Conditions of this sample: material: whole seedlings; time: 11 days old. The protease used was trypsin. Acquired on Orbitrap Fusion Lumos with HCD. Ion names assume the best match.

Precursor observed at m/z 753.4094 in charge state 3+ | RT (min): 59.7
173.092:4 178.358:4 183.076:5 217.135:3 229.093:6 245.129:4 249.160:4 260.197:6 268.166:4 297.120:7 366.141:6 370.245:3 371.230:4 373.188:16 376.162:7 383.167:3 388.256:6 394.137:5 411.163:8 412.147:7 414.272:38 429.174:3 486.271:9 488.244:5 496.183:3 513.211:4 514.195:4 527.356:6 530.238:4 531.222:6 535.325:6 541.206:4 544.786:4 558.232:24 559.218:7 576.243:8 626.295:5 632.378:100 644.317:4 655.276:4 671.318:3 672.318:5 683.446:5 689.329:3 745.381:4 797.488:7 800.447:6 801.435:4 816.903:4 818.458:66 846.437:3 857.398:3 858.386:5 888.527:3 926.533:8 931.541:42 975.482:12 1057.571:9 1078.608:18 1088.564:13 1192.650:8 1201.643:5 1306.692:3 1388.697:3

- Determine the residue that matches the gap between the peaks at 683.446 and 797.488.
  The gap equals 114.042 and corresponds to asparagine (N), which has a residue mass of 114.043.

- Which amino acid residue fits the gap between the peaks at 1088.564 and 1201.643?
  A gap of 113.079 fits leucine or isoleucine (L/I), residue mass 113.084.

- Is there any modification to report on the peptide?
  No modifications to list.

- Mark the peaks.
  260.197 (y_2), 268.166 (int(IPG)), 414.272 (y_4), 488.244 (b_9++), 527.356 (y_5), 544.786 (b_10++), 683.446 (y_7), 797.488 (y_8), 816.903 (b_15++), 846.437 (b_8), 926.533 (y_9), 975.482 (b_9), 1057.571 (y_10), 1088.564 (b_10), 1201.643 (b_11)

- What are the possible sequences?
  1. TTDGKPFVELLMENGVIPGIK | very high
Probable co-eluting peptide: EANNFLWPFQLK, charge 2, m/z 753.89; its peaks: 388.256 (y_3), 429.174 (b_4), 535.325 (y_4), 576.243 (b_5), 632.378 (y_5), 689.329 (b_6), 818.458 (y_6), 931.541 (y_7), 1078.608 (y_8), 1192.650 (y_9), 1306.692 (y_10)